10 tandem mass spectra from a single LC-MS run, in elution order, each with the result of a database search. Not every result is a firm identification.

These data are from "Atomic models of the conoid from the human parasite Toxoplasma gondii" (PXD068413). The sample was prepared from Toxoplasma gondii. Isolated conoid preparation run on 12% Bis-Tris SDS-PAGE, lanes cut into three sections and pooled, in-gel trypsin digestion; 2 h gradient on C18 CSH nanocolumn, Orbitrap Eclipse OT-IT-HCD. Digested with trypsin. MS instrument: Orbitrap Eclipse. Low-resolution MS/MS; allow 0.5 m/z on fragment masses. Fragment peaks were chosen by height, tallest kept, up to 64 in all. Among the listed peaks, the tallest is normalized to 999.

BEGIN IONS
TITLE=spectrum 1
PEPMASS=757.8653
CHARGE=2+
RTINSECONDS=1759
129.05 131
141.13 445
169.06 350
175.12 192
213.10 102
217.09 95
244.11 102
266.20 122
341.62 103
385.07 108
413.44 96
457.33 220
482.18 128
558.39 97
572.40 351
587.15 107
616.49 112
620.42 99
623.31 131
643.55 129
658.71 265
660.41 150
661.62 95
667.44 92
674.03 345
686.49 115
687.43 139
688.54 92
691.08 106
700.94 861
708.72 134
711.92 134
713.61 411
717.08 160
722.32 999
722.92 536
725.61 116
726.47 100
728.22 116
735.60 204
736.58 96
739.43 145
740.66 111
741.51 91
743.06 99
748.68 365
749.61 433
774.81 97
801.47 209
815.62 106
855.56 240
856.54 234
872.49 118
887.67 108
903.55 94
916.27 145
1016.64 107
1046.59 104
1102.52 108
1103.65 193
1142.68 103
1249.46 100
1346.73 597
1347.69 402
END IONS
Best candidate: APPFSVDNN(+0.98)DGRPK
ID confidence: 90%
Other candidates: APPFSVDN(+0.98)NDGRPK - 5%
Same sequence; the site is what is uncertain.
Chemical formula: C65H99N19O23
Calculated mass: 1513.7161 Da
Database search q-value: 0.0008
Measured neutral mass: 1513.716 Da
What each peak is (top candidate):
a2 141.13
b2 169.06
y2 244.11
b3 266.20
b4 413.44
y4 457.33
y5 572.40
y12 2+ 674.03
y6 687.43
y13-H2O 2+ 713.61
y13 2+ 722.32
parent-H2O 2+ 748.68
y7 801.47
y10 1102.52
y12 1346.73
y12 iso1 1347.69

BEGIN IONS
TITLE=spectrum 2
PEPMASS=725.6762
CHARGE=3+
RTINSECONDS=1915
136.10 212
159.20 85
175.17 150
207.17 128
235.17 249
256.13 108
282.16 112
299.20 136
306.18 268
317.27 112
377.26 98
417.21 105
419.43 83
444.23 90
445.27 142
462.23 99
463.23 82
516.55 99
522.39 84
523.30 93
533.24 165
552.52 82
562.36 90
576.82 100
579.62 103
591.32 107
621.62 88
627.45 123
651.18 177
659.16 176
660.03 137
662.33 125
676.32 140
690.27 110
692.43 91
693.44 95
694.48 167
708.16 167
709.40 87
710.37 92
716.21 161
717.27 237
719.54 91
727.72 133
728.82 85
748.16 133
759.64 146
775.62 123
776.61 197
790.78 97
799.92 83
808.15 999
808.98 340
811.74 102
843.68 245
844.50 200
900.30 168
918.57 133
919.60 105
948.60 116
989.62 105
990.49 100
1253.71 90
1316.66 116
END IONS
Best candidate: YAAALAPSNPN(+0.98)TM(+15.99)HTVQSER
ID confidence: 90%
Chemical formula: C91H143N27O33S
Calculated mass: 2174.0062 Da
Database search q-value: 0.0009
Measured neutral mass: 2174.007 Da
What each peak is:
imm(Y) 136.10
y1 175.17
a2 207.17
b2 235.17
b3 306.18
b4 377.26
y11 2+ 659.16
y12 2+ 716.21
y6 719.54
y13 2+ 759.64
y14 2+ 808.15
y15 2+ 843.68
y16 2+ 900.30
y11 1316.66

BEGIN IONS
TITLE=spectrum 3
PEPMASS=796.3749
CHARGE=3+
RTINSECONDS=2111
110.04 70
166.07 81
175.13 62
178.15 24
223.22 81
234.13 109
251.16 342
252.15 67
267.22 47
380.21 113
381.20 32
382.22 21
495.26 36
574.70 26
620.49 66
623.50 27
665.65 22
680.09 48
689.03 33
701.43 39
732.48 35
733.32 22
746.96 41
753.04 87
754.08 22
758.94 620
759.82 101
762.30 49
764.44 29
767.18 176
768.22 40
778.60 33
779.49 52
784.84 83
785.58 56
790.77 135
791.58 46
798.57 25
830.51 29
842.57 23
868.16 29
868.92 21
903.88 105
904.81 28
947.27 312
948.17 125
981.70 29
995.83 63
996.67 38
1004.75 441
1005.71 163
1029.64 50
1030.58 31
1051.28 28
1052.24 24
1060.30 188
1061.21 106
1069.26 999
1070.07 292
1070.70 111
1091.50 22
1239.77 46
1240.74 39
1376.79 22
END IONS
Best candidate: LHEN(+0.98)SASDRHPLAQEYFSER
ID confidence: 95%
Chemical formula: C102H151N31O36
Calculated mass: 2386.0938 Da
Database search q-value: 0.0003
Measured neutral mass: 2386.103 Da
What each peak is:
imm(H) 110.04
y1 175.13
a2 223.22
b2-NH3 234.13
b2 251.16
b3 380.21
b3 iso1 381.20
b4 495.26
b10 2+ 574.70
y10 2+ 620.49
b11 2+ 623.50
y11 2+ 689.03
y5 701.43
y19-H2O 3+ or y19-NH3 3+ 753.04
y19 3+ 758.94
y12 2+ 767.18
b14 2+ 779.49
parent-H2O 3+ 790.77
y6 830.51
y14 2+ 868.16
y15 2+ 903.88
y16 2+ 947.27
y17 2+ 1004.75
y8 1029.64
y8 iso1 1030.58
y18-H2O 2+ or y18-NH3 2+ 1060.30
y18 2+ 1069.26
y10 1239.77
y10 iso1 1240.74
y11 1376.79

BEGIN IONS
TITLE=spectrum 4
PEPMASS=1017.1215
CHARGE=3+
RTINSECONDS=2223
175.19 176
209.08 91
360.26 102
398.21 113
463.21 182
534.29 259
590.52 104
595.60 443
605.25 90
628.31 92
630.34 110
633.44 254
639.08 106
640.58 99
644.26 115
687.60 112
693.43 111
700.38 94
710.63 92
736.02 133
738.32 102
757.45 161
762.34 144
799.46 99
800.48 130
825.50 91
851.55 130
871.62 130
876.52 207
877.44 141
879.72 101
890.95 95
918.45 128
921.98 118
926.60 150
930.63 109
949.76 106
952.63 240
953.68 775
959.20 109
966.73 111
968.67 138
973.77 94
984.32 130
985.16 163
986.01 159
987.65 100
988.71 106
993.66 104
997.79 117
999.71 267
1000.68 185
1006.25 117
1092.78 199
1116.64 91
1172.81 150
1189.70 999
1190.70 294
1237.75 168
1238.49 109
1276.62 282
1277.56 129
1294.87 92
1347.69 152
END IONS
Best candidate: TSNGPQN(+0.98)GKETLEETDASPTDNEVASNSR
ID confidence: 70%
Other candidates: TSN(+0.98)GPQNGKETLEETDASPTDNEVASNSR - 10%
Same sequence; the site is what is uncertain.
Measured neutral mass: 3048.343 Da
What each peak is (top candidate):
y1 175.19
b4 360.26
y4 463.21
y5 534.29
y11 2+ 595.60
y6 633.44
y12 2+ 639.08
b7 700.38
b8 757.45
y7 762.34
y8 876.52
y8 iso1 877.44
b18-H2O 2+ 921.98
y11 1189.70
y11 iso1 1190.70
y12 1276.62
y12 iso1 1277.56
y13 1347.69

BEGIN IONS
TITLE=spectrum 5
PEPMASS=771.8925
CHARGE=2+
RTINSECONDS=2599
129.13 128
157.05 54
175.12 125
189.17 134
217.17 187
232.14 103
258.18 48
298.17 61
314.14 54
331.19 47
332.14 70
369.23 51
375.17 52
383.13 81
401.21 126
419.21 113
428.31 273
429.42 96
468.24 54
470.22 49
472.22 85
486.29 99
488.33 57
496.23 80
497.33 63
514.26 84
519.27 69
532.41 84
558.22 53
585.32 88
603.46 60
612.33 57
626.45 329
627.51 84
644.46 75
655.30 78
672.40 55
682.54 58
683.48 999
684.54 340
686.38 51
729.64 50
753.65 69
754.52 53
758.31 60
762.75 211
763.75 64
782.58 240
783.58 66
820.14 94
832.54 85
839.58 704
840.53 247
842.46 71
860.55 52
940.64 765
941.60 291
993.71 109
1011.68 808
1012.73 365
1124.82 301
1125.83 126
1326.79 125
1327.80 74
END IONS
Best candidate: SEN(+0.98)SIATGVGPTPVGR
ID confidence: 99%
Chemical formula: C64H107N19O25
Calculated mass: 1541.7686 Da
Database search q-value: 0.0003
Measured neutral mass: 1541.770 Da
What each peak is:
y1 175.12
a2 189.17
b2 217.17
y2 232.14
b3-H2O 314.14
y3 331.19
b3 332.14
b4-H2O 401.21
b4 419.21
y4 428.31
y4 iso1 429.42
b5-H2O 514.26
b5 532.41
b6-H2O 585.32
b6 603.46
y6 626.45
y6 iso1 627.51
y7 683.48
y7 iso1 684.54
b7-H2O 686.38
parent-H2O 2+ 762.75
y8 782.58
y8 iso1 783.58
a9 832.54
y9 839.58
y9 iso1 840.53
b9-H2O 842.46
b9 860.55
y10 940.64
y10 iso1 941.60
y11-H2O 993.71
y11 1011.68
y11 iso1 1012.73
y12 1124.82
y12 iso1 1125.83
y14 1326.79
y14 iso1 1327.80

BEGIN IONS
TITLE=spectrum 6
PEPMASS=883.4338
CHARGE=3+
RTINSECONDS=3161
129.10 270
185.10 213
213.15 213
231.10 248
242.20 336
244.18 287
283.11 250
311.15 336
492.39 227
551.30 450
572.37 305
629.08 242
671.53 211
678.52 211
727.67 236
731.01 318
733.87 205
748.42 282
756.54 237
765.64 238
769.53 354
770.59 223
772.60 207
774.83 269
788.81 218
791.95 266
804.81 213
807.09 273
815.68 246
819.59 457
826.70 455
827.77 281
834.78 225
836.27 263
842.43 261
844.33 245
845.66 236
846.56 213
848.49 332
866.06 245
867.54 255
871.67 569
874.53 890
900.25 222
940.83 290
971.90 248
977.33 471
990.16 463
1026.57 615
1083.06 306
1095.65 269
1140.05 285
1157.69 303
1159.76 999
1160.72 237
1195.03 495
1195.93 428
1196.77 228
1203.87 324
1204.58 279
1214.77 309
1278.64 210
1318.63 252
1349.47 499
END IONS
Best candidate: no peptide assigned
Measured neutral mass: 2647.280 Da

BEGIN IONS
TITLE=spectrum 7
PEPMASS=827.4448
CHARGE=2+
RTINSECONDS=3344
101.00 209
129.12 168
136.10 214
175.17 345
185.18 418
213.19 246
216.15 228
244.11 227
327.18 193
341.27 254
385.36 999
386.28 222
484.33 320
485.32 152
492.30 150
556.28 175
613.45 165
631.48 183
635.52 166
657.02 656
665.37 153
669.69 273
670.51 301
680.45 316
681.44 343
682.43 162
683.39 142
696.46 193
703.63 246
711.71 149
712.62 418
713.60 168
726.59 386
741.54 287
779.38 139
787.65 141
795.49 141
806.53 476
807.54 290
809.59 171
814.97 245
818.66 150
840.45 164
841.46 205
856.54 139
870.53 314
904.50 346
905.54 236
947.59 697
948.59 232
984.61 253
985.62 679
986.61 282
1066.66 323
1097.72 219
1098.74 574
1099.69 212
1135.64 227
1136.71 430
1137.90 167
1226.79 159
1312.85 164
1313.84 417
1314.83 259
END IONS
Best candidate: LVQSQLN(+0.98)EQEVPLR
ID confidence: 95%
Chemical formula: C71H120N20O25
Calculated mass: 1652.8733 Da
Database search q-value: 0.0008
Measured neutral mass: 1652.875 Da
What each peak is:
y1 175.17
a2 185.18
b2 213.19
b3 341.27
y3 385.36
y3 iso1 386.28
y4 484.33
b5 556.28
y5 613.45
y6 741.54
parent-H2O 2+ 818.66
y7 870.53
y8 985.62
y8 iso1 986.61
y9 1098.74
y9 iso1 1099.69
y10 1226.79
y11 1313.84
y11 iso1 1314.83

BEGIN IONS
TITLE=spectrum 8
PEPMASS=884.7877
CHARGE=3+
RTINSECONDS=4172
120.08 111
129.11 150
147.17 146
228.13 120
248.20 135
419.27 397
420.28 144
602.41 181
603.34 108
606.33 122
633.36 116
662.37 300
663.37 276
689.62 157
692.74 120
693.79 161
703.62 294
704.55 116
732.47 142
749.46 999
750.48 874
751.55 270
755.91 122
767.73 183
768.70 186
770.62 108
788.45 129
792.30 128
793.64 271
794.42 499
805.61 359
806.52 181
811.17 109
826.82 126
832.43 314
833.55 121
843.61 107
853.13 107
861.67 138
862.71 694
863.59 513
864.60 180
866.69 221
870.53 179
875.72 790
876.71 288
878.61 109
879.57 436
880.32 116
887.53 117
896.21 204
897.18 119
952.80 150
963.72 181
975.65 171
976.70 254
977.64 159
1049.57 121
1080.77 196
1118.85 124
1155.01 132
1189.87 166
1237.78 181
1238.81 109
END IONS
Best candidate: not identified
Measured neutral mass: 2651.341 Da

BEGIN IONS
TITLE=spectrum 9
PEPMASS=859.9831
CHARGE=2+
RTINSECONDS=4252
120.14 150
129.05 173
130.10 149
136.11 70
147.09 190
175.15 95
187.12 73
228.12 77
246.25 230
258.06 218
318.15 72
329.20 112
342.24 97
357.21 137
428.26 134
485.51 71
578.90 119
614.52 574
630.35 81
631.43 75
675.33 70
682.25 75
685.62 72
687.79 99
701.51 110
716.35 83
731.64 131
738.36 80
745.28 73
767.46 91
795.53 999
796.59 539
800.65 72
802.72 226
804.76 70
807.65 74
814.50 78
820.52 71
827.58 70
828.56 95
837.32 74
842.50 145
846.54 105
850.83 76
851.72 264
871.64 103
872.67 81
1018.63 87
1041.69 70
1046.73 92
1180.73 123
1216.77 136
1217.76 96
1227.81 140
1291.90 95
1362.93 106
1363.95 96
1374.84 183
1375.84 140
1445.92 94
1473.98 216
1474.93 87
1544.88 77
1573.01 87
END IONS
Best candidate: N(+0.98)AAVAVYRPVNAFVVK
ID confidence: 98%
Chemical formula: C80H127N21O21
Calculated mass: 1717.9515 Da
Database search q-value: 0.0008
Measured neutral mass: 1717.952 Da
What each peak is:
imm(F) 120.14
y1-H2O 129.05
imm(Y) 136.11
y1 147.09
b2 187.12
y2-H2O 228.12
y2 246.25
b3 258.06
a4 329.20
b4 357.21
b5 428.26
b11 2+ 578.90
b12 2+ 614.52
y12 2+ 682.25
y13 2+ 731.64
y15 2+ 802.72
b8-H2O 828.56
b8 846.54
b12 1227.81
y11 1291.90
y12 1362.93
y12 iso1 1363.95
b13 1374.84
b13 iso1 1375.84
b14 1473.98
b14 iso1 1474.93
a15 1544.88
b15 1573.01

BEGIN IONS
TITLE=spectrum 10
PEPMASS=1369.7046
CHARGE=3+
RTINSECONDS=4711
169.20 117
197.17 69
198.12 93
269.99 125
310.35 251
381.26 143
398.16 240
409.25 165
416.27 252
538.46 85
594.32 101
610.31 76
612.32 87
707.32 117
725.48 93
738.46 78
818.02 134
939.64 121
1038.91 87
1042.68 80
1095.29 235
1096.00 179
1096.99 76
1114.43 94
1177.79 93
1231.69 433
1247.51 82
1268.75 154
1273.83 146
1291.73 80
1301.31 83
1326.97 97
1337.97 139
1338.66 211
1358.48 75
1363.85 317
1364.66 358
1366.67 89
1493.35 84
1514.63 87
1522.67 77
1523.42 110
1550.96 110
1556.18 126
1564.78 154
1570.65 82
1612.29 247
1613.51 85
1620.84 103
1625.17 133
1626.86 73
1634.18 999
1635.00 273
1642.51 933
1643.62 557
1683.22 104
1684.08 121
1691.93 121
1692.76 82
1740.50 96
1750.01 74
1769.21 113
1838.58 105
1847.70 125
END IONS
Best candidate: unassigned
Measured neutral mass: 4106.092 Da